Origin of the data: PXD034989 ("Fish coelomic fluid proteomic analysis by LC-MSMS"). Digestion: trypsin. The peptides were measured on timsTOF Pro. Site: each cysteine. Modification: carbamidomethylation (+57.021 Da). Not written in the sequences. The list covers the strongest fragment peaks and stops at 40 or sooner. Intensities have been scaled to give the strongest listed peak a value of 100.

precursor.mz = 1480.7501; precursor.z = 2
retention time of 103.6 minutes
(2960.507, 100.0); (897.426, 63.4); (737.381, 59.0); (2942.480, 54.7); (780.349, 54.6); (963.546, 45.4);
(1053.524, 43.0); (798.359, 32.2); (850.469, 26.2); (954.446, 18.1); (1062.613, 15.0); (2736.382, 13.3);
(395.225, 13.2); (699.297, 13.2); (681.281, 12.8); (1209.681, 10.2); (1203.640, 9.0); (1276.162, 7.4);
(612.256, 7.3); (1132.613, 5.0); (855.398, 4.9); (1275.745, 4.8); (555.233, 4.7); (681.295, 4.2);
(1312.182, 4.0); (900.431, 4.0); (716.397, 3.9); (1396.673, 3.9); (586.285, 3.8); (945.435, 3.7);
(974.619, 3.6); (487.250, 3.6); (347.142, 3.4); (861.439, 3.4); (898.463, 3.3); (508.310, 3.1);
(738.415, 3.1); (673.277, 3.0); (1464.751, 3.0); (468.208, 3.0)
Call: [-17.0265]-QIDAGSGSVVGVNNNNEIFVLIDNIFTK (prob. 99%)
Modified residues: cyclisation to pyroglutamate on the N-terminus
Molecular formula: C131H206N34O44
Calculated mass: 2959.4927 Da
Intensity explained: 66%
Bonds covered: 16 of 27
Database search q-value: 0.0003
Protein match: Putative membrane protein (Q78BR1)
Position in protein: 32-59
Measured neutral mass: 2959.486 Da
Ion assignments: 395.225 -> y3, 508.310 -> y4, 737.381 -> y6, 850.469 -> y7, 963.546 -> y8, 1062.613 -> y9, 1209.681 -> y10, 1203.640 -> y22(2+), 2736.382 -> y26, 468.208 -> b5, 555.233 -> b6, 612.256 -> b7, 699.297 -> b8, 798.359 -> b9, 897.426 -> b10, 954.446 -> b11, 1053.524 -> b12, 681.281 -> b8-18, 780.349 -> b9-18